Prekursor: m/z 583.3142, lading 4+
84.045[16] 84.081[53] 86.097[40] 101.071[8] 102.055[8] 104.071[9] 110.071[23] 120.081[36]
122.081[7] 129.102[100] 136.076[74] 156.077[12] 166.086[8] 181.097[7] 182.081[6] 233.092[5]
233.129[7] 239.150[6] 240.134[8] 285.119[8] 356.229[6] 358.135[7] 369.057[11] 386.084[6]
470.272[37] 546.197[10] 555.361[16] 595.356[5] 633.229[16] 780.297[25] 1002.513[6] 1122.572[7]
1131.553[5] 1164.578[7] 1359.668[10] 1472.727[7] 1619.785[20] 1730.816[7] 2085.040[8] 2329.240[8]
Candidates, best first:
1. VKQKVQPYLDEFQKKWHE | 90%
Mods: none; Precursor error: +2.5 ppm; Backbone bonds with an ion: 6 of 17; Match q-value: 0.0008; From protein: Apolipoprotein A-I (APOA1, P15497); Observed mass: 2329.228 Da; Residues the ladder does not order: V1-Q3, K4-Q6, P7-Y8, L9-D10, F12-W16, H17-E18
Annotation:
imm E-H2O	84.045
imm K-NH3	84.081
imm L/I	86.097
imm Q	101.071
imm E	102.055
imm H	110.071
imm F	120.081
imm Y	136.076
y2	285.119
b3	356.229
y7	1002.513
y8	1131.553
y10	1359.668
y12	1619.785
y13-NH3	1730.816
y16-H2O	2085.040

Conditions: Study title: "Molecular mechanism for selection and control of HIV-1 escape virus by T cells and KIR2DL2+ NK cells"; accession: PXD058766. Species in the dataset: Homo sapiens and Human immunodeficiency virus 1. Sample conditions: strain: CD4.221-C*12:02; material: B lymphoblastoid cells; treatment: HIV-1 NL4-3 PolV472A infection; genotype: virus Pol V472A mutant; time: 3 days post infection; extract: HLA class I peptides (W6/32 immunoprecipitation); fraction: odd fraction pool. No enzymatic digestion preceded the measurement of these peptides. The mass spectrometer was Q Exactive HF.